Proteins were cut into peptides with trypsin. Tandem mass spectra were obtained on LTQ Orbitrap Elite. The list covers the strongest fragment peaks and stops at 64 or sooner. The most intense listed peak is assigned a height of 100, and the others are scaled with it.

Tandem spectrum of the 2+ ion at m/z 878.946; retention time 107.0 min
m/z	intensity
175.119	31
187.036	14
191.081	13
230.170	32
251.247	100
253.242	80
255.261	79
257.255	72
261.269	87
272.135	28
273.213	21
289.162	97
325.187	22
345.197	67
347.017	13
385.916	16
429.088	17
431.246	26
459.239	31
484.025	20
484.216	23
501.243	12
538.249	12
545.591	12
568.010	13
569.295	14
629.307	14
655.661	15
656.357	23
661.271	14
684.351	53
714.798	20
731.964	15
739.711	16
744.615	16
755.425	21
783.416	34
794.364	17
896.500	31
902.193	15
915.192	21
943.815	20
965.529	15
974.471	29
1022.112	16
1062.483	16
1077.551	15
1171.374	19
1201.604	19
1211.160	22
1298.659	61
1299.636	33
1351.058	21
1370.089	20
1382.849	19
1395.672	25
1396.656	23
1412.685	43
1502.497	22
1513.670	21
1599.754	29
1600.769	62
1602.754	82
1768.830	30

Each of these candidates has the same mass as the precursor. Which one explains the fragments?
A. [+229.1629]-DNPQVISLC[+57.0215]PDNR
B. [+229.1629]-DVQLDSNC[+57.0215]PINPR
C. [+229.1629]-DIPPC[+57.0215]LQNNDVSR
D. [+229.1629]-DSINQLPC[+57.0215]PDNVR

A, [+229.1629]-DNPQVISLC[+57.0215]PDNR.

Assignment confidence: almost certain
Labelled peaks: y1 (175.119) | intact tag (230.170) | y2-NH3 (272.135) | y2 (289.162) | internal PQV (325.187) | b1 (345.197) | a2 (431.246) | b2 (459.239) | y4-NH3 (484.216) | y4 (501.243) | a4 (656.357) | y5 (661.271) | b4 (684.351) | a5 (755.425) | b5 (783.416) | b6 (896.500) | b7-H2O (965.529) | y8 (974.471) | y10 (1201.604) | y11 (1298.659) | y12-NH3 (1395.672) | y12 (1412.685)